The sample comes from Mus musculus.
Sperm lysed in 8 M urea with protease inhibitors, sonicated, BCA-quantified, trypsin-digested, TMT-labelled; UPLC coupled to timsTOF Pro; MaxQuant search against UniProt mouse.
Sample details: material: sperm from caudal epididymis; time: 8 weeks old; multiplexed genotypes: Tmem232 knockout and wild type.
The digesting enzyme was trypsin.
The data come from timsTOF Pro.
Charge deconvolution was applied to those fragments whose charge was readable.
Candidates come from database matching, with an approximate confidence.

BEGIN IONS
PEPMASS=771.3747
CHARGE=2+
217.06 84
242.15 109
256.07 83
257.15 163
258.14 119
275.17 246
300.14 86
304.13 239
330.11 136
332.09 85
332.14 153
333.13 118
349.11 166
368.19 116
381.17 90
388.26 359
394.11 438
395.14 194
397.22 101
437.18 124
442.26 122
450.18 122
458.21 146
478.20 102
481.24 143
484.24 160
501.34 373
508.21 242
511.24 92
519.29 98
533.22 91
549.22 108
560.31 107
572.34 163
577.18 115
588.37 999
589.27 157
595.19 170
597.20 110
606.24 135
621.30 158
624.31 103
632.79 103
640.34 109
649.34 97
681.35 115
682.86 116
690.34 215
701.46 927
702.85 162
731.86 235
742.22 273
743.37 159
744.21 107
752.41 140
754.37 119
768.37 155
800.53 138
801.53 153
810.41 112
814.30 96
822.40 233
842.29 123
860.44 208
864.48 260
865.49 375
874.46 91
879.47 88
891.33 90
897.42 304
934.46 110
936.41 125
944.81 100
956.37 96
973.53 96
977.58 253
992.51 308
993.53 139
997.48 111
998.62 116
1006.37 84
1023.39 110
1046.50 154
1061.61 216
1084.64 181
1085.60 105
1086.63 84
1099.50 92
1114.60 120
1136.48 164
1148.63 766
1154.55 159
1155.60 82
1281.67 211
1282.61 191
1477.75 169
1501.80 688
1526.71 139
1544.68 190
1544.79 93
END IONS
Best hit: M[+15.9949]DMSNM[+15.9949]VLSLIQK
Conf.: more likely than not, 80%
Other contenders: MDM[+15.9949]SNM[+15.9949]VLSLIQK (less likely, 15%)
The peaks do not settle the modification site.
Assignments (first sequence): y2-NH3 (258.14), y2 (275.17), b3-CH4SO (330.11), y3 (388.26), b3 (394.11), y4 (501.34), b5-H2O (577.18), y5 (588.37), b5 (595.19), y11²⁺ (640.34), y6 (701.46), b6 (742.22), y7 (800.53), b9-H2O (1023.39), y9 (1061.61), b10-H2O (1136.48), y10 (1148.63)